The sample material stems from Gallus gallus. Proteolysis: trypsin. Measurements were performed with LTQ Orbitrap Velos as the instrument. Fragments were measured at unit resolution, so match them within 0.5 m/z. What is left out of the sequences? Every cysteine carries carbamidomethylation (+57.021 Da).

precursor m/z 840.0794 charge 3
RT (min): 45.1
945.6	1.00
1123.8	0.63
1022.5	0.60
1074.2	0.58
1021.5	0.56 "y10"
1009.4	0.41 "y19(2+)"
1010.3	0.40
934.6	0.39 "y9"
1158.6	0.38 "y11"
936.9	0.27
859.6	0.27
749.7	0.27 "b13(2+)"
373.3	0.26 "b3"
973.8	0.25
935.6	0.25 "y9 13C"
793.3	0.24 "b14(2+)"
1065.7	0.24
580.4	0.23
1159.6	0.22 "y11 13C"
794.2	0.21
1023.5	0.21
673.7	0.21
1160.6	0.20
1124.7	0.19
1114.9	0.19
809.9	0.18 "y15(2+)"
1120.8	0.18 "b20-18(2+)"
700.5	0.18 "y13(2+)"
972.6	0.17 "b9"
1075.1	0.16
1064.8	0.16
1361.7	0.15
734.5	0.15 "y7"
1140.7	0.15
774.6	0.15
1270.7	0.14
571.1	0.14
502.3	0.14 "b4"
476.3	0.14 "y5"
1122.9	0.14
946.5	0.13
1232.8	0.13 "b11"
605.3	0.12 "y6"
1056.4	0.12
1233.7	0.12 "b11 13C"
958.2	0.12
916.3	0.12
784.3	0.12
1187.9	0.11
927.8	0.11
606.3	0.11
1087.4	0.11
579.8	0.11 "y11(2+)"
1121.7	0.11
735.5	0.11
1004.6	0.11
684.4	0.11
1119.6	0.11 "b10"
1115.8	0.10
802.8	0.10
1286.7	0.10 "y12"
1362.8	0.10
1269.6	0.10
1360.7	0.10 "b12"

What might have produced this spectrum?
CLVEKGDVAFIQHSTVEENTGGK (99%)

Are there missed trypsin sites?
1 (after K5).